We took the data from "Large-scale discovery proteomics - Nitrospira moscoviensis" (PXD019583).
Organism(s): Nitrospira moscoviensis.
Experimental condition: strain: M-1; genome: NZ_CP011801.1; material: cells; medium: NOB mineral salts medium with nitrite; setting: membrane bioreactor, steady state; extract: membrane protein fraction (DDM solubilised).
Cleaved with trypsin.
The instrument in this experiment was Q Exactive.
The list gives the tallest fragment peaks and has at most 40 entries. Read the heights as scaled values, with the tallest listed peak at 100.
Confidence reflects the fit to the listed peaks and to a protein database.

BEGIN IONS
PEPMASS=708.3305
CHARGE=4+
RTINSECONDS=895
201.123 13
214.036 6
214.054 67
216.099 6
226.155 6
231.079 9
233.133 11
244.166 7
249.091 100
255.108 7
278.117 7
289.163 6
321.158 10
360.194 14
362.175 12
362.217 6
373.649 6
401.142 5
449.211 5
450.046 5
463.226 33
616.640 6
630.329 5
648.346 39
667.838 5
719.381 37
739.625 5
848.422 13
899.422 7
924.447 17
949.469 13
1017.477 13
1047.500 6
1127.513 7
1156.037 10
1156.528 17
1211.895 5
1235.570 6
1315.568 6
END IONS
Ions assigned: {"289.16": "y2", "463.23": "y4", "648.35": "y6", "719.38": "y7", "360.19": "y7^2+", "848.42": "y8", "949.47": "y9", "924.45": "y17^2+", "616.64": "y17^3+", "1017.48": "y19^2+", "1127.51": "y21^2+", "1156.04": "y22^2+", "249.09": "b2", "362.18": "b3", "449.21": "b4", "630.33": "y6-H2O", "231.08": "b2-H2O", "201.12": "internal IS", "216.10": "internal SAG"}
Leading candidate: TM[+15.9949]ISAGGYADTRPVESNDTEAGKSSNR
Conf.: near certain
Also possible: nothing close
Modified residues: oxidation on M2 | Intensity explained: 64% | Backbone bonds with an ion: 13 of 26 | Residues the ladder does not order: T1-M2, G7-Y8, A9-D10, T11-D18, G22-K23, N26-R27